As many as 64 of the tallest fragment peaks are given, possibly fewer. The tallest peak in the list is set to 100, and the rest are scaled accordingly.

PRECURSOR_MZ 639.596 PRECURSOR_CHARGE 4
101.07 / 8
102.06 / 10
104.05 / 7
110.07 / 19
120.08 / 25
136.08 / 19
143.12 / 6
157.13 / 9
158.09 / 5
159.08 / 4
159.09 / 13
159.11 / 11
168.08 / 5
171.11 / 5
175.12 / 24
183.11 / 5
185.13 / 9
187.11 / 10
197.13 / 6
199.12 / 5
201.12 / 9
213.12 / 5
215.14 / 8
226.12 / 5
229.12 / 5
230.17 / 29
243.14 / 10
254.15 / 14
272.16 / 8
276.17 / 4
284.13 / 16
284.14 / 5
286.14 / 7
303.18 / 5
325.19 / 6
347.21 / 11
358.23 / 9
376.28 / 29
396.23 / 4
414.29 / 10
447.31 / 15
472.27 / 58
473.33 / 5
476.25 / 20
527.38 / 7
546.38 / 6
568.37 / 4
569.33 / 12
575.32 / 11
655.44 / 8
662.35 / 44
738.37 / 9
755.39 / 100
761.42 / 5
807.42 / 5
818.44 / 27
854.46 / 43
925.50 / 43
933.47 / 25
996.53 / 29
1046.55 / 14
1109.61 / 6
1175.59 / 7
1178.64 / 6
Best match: (+229.16)-QNPADVAALSALEIDGVSVEATR
Certainty: secure
Not ruled out: none found
PTMs: a TMT 6/10/11-plex tag on the N-terminus | Chemical formula: C106[13C]4H184N29[15N]O39 | Matched intensity: 77% | Bonds covered: 19 of 22 | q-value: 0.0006 | Protein: Elongation factor Ts (tsf, Q0KA17) | Species: Cupriavidus necator
Identified fragments: 101.07 -> immonium Q; 102.06 -> immonium E; 143.12 -> int. VA-28; 157.13 -> int. AL-28; 158.09 -> y1-17; 159.08 -> int. SA; 159.11 -> int. VS-28; 171.11 -> int. VA; 175.12 -> y1; 183.11 -> int. LS-18; 185.13 -> int. AL; 187.11 -> int. VS; 201.12 -> int. LS; 215.14 -> int. LE-28; 229.12 -> int. ID; 230.17 -> tag ion; 243.14 -> int. LE; 254.15 -> int. ALS-18; 272.16 -> int. ALS; 276.17 -> y2; 284.13 -> int. PAD; 286.14 -> int. ADV; 347.21 -> y3; 358.23 -> b1; 472.27 -> b2; 476.25 -> y4; 569.33 -> b3; 575.32 -> y5; 662.35 -> y6; 738.37 -> b5-17; 755.39 -> b5; 761.42 -> y7; 807.42 -> y16-17^2; 818.44 -> y8; 854.46 -> b6; 925.50 -> b7; 933.47 -> y9; 996.53 -> b8; 1046.55 -> y10; 1109.61 -> b9; 1175.59 -> y11; 1178.64 -> b10-18

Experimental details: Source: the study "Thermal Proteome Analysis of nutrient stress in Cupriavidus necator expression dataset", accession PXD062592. Taxonomy: Cupriavidus necator H16. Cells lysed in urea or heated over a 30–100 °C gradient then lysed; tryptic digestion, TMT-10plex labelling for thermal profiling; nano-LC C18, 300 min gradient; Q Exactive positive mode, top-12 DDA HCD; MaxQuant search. Sample conditions: strain: H16; material: cells. Protease: trypsin. For these measurements the instrument was Q Exactive. Processing: isotope clusters collapsed and converted to charge 1; other peaks left as measured.